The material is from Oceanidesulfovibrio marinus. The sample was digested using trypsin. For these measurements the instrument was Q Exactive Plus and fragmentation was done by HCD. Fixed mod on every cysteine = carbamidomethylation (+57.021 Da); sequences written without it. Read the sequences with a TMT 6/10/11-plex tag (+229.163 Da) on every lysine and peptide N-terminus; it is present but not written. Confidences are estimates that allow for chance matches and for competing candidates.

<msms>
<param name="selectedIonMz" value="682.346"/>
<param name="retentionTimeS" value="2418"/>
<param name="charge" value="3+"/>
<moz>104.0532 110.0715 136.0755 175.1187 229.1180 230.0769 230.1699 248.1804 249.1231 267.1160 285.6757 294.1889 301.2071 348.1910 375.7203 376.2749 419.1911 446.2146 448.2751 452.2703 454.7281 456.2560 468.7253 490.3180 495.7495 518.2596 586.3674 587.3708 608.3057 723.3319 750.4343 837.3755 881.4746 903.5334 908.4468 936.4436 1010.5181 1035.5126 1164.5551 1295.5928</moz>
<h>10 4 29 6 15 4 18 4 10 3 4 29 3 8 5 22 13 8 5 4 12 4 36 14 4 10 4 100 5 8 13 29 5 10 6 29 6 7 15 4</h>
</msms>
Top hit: AFCDNVVEMYPNK
ID confidence: near certain, 99%
Modified residues: only the fixed ones | Matched intensity: 73% | Cleavages seen: 12 of 12 | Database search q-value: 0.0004 | From protein: (Fe-S)-binding protein (DQK91_09065, A0A6P1ZGE9) | Cleavage: one end was not made by the enzyme | Order not shown by the fragments: none
Annotation: y1+ 376.27 | y2+ 490.32 | y3+ 587.37 | y3++ 294.19 | y4+ 750.43 | y4++ 375.72 | y5+ 881.47 | y6+ 1010.52 | b1+ 301.21 | b2+ 448.28 | b3+ 608.31 | b4+ 723.33 | b5+ 837.38 | b6+ 936.44 | b7+ 1035.51 | b8+ 1164.56 | b9+ 1295.59 | y3-NH3++ 285.68 | a6+ 908.45 | int. VE 229.12 | int. DN 230.08 | imm(M) 104.05 | imm(Y) 136.08 | whole tag 230.17